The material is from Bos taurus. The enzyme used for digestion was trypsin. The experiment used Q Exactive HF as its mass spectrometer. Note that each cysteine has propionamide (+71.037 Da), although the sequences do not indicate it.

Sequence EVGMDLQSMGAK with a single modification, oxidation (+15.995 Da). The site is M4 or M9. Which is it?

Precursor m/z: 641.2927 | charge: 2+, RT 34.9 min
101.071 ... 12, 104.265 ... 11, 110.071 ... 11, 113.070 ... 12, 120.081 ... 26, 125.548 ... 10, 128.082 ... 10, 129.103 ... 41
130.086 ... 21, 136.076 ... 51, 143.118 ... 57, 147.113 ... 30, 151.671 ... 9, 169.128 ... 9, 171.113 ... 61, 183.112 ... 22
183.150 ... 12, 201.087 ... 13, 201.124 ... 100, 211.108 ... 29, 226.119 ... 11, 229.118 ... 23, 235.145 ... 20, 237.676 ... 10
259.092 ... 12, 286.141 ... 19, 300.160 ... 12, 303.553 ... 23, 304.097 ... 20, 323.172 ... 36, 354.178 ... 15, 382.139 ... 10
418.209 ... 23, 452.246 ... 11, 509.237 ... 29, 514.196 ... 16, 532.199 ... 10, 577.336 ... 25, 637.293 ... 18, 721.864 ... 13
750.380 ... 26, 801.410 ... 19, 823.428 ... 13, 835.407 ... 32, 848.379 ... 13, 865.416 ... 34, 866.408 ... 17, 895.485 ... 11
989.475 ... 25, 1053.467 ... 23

Judged by y5 at 509.237, y7 at 750.380 and y8 at 865.416, the fit is to M9 and not to M4. Result: site M9, EVGMDLQSM[Oxidation]GAK.

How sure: 99%
Marked peaks: a2 (201.124), y1-H2O (129.103), y8 (865.416), y1 (147.113), y5 (509.237), b2-H2O (211.108), y7 (750.380), y10-CH4SO (989.475), y10 (1053.467), b2 (229.118), y1-NH3 (130.086), internal GMD (304.097), y8-CH4SO (801.410), b3 (286.141), y6 (637.293), b5-H2O (514.196), y8-NH3 (848.379), Imm-Q (101.071), b5 (532.199)